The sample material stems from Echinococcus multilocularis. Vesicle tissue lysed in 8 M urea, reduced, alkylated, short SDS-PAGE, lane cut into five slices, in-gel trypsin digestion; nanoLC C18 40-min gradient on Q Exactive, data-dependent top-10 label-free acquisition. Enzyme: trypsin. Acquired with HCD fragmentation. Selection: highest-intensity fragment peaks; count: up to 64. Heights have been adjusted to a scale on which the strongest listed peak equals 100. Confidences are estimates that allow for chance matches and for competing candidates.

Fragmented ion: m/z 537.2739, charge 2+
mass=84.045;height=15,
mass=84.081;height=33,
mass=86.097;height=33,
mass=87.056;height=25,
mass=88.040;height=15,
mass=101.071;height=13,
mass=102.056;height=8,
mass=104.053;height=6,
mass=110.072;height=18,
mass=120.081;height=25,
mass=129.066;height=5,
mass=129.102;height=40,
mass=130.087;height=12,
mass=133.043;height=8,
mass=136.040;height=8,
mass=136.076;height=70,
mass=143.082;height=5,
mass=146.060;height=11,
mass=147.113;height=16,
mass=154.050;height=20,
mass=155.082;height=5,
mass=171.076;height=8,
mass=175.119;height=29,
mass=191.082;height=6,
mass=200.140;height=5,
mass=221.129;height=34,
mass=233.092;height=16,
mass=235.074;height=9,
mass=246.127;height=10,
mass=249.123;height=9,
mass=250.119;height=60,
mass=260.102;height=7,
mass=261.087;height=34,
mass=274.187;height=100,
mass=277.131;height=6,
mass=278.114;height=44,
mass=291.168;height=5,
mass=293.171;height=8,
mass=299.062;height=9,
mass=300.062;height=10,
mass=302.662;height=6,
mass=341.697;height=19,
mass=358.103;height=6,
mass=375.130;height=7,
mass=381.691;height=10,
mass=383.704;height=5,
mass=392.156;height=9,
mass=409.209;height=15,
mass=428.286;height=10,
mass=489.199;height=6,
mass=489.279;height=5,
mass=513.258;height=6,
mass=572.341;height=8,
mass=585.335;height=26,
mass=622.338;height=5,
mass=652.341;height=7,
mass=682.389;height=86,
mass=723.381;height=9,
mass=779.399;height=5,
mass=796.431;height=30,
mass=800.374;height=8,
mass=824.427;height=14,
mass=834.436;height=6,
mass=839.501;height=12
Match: NYNPPVDVR
ID confidence: 99%
Other candidates: none
Formula: C47H72N14O15
Calculated mass: 1072.5302 Da
Precursor mass error: +2.9 ppm
Backbone bonds with an ion: 5 of 8
Taxon: Echinococcus multilocularis
Annotated peaks: a1 (87.056) | D immonium (88.040) | Y immonium (136.076) | y1 (175.119) | a2 (250.119) | b2-H2O (260.102) | b2-NH3 (261.087) | y2 (274.187) | b2 (278.114) | y5 2+ (293.171) | y6 2+ (341.697) | b3-NH3 (375.130) | b3 (392.156) | PPVD internal (409.209) | y5 (585.335) | y6 (682.389) | y7-NH3 (779.399) | y7 (796.431)